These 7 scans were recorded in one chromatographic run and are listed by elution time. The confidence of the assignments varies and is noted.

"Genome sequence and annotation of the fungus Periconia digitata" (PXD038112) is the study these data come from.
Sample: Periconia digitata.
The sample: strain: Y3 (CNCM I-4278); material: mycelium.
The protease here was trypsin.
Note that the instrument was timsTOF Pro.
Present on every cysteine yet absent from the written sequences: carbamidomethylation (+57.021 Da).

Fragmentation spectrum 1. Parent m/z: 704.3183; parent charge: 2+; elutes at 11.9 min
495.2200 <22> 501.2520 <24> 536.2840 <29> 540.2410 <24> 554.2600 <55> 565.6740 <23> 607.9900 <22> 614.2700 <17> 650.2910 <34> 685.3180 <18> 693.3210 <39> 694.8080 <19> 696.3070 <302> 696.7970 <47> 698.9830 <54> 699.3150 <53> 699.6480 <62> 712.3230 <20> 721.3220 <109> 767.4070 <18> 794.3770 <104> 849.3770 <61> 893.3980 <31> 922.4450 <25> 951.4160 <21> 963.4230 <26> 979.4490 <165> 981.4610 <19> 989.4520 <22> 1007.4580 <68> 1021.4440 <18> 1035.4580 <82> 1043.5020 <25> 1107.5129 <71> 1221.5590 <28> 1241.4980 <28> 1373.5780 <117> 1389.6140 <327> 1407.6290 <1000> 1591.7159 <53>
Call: WNQGQVCTATSR
Chance of being right: 90%
PTMs: only the fixed ones; Precursor error: -10.0 ppm; Species: Periconia digitata
Fragment annotation:
- 794.38: y7
- 922.45: y8
- 979.45: y9
- 1107.51: y10
- 554.26: y10 2+
- 1221.56: y11
- 614.27: b5
- 696.31: b6-NH3
- 1407.63: precursor

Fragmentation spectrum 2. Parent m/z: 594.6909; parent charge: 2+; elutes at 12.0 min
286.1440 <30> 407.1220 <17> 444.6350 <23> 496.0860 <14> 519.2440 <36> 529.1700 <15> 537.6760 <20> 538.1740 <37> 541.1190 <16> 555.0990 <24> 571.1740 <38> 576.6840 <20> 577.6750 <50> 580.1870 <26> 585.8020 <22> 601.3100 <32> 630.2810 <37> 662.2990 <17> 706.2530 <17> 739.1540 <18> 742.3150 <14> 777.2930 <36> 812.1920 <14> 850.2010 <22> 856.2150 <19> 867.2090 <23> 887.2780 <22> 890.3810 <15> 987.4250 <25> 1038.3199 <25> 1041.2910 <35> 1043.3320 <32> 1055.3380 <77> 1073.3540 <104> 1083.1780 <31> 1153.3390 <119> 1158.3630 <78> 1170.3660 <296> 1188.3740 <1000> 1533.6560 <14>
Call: DWGEESQER with an iron(III) ion in place of three protons (+52.911 Da); the site is not settled
Chance of being right: 40%
Fragment annotation:
- 519.24: y4
- 887.28: y7
- 1073.35: y8
- 630.28: y5-H2O
- 407.12: y6-NH3 2+
- 1055.34: y8-H2O
- 739.15: b6-H2O
- 867.21: b7-H2O
- 1188.37: precursor

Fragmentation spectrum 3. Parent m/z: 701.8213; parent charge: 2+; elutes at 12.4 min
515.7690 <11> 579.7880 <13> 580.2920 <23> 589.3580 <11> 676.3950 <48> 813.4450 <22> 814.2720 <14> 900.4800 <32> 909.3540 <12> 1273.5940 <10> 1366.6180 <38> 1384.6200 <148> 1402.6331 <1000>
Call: EDEESHSITLSR
Chance of being right: 90%
PTMs: none; Precursor error: -6.5 ppm; Species: Periconia digitata
Fragment annotation:
- 589.36: y5
- 676.40: y6
- 813.45: y7
- 900.48: y8
- 579.79: y10 2+
- 1273.59: y11
- 814.27: b7
- 909.35: b8-H2O
- 1402.63: precursor

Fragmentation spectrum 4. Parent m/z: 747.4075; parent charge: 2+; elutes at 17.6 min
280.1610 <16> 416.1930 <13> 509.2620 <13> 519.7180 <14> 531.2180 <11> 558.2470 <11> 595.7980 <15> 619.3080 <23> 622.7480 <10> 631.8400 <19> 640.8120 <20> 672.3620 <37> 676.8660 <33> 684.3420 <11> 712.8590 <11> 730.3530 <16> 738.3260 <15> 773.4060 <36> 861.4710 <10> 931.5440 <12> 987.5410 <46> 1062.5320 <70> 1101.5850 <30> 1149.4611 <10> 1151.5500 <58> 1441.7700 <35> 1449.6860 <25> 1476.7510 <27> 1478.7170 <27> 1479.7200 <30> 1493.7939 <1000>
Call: AAHLNTITPIEASR
Chance of being right: 75%
Fragment annotation:
- 672.36: y6
- 773.41: y7
- 987.54: y9
- 1101.59: y10

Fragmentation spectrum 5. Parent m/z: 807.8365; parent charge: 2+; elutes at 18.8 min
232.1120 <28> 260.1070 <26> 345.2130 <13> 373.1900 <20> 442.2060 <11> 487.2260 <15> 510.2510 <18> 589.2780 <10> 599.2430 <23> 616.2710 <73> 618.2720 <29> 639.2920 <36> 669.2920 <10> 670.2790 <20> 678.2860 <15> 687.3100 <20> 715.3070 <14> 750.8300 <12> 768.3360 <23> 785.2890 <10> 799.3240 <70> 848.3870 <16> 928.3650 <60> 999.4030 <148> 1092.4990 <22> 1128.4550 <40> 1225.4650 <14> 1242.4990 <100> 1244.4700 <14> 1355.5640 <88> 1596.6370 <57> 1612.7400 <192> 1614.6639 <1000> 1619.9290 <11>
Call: CVLNEACEEEAYK
Chance of being right: 99%
PTMs: only the fixed ones; Precursor error: -7.2 ppm; Species: Periconia digitata
Fragment annotation:
- 510.25: y4
- 639.29: y5
- 768.34: y6
- 928.37: y7
- 999.40: y8
- 1128.46: y9
- 1242.50: y10
- 1355.56: y11
- 678.29: y11 2+
- 260.11: b2
- 373.19: b3
- 487.23: b4
- 616.27: b5
- 687.31: b6
- 1225.47: y10-NH3
- 599.24: b5-NH3
- 669.29: b6-H2O
- 670.28: b6-NH3
- 232.11: a2
- 799.32: precursor-NH3 2+
- 1614.66: precursor

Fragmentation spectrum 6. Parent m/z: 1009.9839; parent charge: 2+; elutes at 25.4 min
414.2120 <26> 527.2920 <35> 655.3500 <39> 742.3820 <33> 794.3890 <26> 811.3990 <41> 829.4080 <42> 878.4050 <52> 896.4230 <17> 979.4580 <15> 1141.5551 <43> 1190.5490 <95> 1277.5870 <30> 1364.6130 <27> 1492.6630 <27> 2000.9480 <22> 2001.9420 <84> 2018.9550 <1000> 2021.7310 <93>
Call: INWIQSSPNTPANSNGYR
Chance of being right: 90%
PTMs: none; Precursor error: -3.6 ppm; Species: Periconia digitata
Fragment annotation:
- 878.41: y8
- 979.46: y9
- 1190.55: y11
- 1277.59: y12
- 1364.61: y13
- 1492.66: y14
- 896.42: y16 2+
- 414.21: b3
- 527.29: b4
- 655.35: b5
- 742.38: b6
- 829.41: b7
- 1141.56: b10
- 794.39: y15-H2O 2+
- 811.40: b7-H2O
- 2018.96: precursor

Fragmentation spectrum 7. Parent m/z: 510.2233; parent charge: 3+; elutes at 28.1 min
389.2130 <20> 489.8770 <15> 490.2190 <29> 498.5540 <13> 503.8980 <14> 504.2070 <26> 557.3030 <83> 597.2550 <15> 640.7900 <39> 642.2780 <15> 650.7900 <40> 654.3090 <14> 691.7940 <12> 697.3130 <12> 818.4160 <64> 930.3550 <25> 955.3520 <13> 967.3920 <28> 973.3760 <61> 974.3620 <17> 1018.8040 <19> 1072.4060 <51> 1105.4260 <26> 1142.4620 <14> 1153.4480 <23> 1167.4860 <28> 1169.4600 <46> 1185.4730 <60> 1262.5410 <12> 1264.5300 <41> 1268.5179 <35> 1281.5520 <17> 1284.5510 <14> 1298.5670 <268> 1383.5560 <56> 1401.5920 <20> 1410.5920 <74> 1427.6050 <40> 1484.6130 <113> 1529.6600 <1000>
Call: unknown